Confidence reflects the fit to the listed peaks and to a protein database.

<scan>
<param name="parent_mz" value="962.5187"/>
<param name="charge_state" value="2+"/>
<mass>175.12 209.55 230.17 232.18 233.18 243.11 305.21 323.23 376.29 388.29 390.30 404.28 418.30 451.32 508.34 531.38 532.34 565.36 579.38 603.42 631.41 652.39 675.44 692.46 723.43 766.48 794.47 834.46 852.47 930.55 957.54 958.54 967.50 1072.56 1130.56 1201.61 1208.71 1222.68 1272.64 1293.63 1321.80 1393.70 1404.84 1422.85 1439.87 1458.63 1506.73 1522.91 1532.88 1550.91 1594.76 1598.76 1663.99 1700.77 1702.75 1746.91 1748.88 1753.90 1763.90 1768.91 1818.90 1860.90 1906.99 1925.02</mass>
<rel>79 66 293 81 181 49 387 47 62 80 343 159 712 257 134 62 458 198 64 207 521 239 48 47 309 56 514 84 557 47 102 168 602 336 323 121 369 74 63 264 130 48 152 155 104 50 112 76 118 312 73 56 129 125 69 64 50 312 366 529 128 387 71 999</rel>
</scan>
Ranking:
1. [+304.2071]-INVYYN[+0.9840]EASGGK[+304.2071] [99%]
Calculated monoisotopic mass: 1923.0235 Da | Share of listed intensity explained: 52% | Bond coverage: 11 of 11 | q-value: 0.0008
What each peak is:
b1	418.30
y7	967.50
y6	852.47
b3	631.41
b4	794.47
b2	532.34
whole tag	305.21
a1	390.30
b6	1072.56
y8	1130.56
y5	723.43
y9	1293.63
y1	451.32
y4	652.39
a3	603.42
y3	565.36
y2	508.34
b7	1201.61
y11	1506.73
b5	957.54
y6-H2O	834.46
b8	1272.64
a4	766.48

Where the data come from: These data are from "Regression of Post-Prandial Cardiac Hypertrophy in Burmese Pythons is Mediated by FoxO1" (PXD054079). The biological material was derived from Python bivittatus. Experimental condition: material: heart ventricle tissue; mixed: pooled feeding timepoints (TMT multiplex). For digestion, trypsin was used. Spectra were acquired on Q Exactive HF-X. Fragment m/z values are singly charged equivalents where a charge could be assigned, and as recorded otherwise.